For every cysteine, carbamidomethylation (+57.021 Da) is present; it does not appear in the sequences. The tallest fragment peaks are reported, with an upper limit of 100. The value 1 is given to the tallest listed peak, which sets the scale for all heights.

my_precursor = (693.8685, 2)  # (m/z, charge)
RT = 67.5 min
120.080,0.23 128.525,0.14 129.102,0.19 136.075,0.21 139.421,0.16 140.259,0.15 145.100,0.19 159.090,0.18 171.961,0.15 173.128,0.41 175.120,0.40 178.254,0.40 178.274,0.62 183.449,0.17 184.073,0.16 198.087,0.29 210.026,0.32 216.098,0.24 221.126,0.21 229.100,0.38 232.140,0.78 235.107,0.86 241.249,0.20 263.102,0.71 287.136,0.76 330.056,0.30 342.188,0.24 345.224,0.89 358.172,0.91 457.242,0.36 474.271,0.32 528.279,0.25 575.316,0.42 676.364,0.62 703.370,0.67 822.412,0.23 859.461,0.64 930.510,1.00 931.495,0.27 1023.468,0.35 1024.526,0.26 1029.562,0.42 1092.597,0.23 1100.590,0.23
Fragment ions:
175.120  y1 +R
859.461  y8
930.510  y9 +A
1029.562  y10 +V
1100.590  y11 +A
216.098  b2 +[Carbamyl]-TA
287.136  b3 +A
358.172  b4 +A
457.242  b5 +V
528.279  b6 +A
198.087  b2-H2O
Candidate sequences:
1) [Carbamyl]-TAAAVAAQSGILDR, probability 40%
Precursor neutral mass: 1385.722 Da

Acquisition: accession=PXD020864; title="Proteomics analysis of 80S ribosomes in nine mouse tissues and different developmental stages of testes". The analysed material came from Mus musculus. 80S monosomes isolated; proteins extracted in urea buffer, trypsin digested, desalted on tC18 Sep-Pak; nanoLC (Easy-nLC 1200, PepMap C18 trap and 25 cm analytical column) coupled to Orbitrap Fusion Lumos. Sample conditions: material: liver; time: adult; extract: 80S ribosome (monosome) proteins. The sample was digested using trypsin. Note that the data were acquired on Orbitrap Fusion Lumos with HCD fragmentation.